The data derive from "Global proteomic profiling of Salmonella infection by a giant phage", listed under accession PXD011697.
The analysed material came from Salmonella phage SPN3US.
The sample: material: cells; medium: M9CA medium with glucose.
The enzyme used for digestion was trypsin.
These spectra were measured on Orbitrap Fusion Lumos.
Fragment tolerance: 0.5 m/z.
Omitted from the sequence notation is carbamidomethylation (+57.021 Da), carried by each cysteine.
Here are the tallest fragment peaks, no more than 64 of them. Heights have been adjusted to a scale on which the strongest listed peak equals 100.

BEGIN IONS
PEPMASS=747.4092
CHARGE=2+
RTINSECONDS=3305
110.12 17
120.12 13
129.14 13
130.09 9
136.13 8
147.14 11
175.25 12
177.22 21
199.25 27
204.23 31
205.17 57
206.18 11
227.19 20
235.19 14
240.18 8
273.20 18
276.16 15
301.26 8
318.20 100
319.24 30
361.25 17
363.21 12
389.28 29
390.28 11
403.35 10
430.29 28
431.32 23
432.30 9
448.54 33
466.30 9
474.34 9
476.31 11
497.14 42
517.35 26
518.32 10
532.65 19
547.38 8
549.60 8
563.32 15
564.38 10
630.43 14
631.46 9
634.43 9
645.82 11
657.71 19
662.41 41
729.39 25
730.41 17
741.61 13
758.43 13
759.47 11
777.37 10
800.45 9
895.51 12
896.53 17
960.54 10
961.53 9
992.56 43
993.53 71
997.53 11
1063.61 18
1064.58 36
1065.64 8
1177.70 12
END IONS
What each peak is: y1+ +K 147.14 | y2+ +G 204.23 | y4+ +PE 430.29 | y5+ +S 517.35 | y6+ +I 630.43 | y7+ +Q 758.43 | y8+ +H 895.51 | y8++ 448.54 | y9+ +P 992.56 | y9++ 497.14 | y10+ +A 1063.61 | b2+ +GF 205.17 | b3+ +L 318.20 | b4+ +I 431.32 | b10+ 1064.58 | y1-H2O+ 129.14 | b9-NH3+ 960.54 | a2+ 177.22 | a4+ 403.35 | a5+ 474.34 | immonium H 110.12 | immonium F 120.12 | b4+ M+1 432.30 | y5+ M+1 518.32 | b10+ M+1 1065.64
Peptide matches:
* GFLIAPHQISPEGK, probability 0.99
Calculated monoisotopic mass: 1492.8038 Da; Matched intensity: 49%; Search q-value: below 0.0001; Protein: Putative helicase (SPN3US_0073, G5DEG6); Location: 403-416; Taxon: Salmonella phage; Neutral mass: 1492.804 Da